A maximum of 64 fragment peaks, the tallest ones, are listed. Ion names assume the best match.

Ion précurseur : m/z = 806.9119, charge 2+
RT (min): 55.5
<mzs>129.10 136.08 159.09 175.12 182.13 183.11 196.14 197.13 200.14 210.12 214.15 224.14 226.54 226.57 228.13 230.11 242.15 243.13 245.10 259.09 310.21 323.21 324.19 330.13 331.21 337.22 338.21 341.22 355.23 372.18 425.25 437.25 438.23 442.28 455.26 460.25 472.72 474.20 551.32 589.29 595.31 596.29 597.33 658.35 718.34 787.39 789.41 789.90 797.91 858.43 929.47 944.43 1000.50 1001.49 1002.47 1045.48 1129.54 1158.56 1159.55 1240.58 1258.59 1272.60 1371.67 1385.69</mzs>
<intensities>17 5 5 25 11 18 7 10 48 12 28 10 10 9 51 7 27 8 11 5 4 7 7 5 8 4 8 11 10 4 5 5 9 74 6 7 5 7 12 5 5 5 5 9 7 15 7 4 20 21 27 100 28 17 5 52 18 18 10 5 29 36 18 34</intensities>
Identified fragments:
m/z 175.12: y1 +R
m/z 331.21: y3 +GV
m/z 460.25: y4 +E
m/z 589.29: y5 +E
m/z 718.34: y6 +E
m/z 944.43: y8 +PE
m/z 472.72: y8^2+
m/z 1045.48: y9 +T
m/z 1158.56: y10 +L
m/z 1272.60: y11 +N
m/z 1385.69: y12 +I
m/z 228.13: b2 +QV
m/z 341.22: b3 +I
m/z 455.26: b4 +N
m/z 210.12: b2-18
m/z 323.21: b3-18
m/z 324.19: b3-17
m/z 437.25: b4-18
m/z 438.23: b4-17
m/z 551.32: b5-17
m/z 200.14: a2
m/z 797.91: precursor-18^2+
m/z 259.09: internal-EE
ID: QVINLTPEEEEGVR [almost certain, 99%]
PTMs: none | Precursor mass error: -0.7 ppm | From protein: L-lysine 2,3-aminomutase (Ferpe_0541, H9UAY6) | Position in protein: 38-51 | Species: Fervidobacterium pennivorans | Stretches of unproven order: Q1-V2, P7-E8, G12-V13

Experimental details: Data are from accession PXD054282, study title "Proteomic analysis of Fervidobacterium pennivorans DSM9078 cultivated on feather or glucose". This one is from Fervidobacterium pennivorans DSM 9078. Sample details: strain: DSM 9078; genome: CP003260. The digestion used trypsin. Spectrometer: Orbitrap Exploris 480.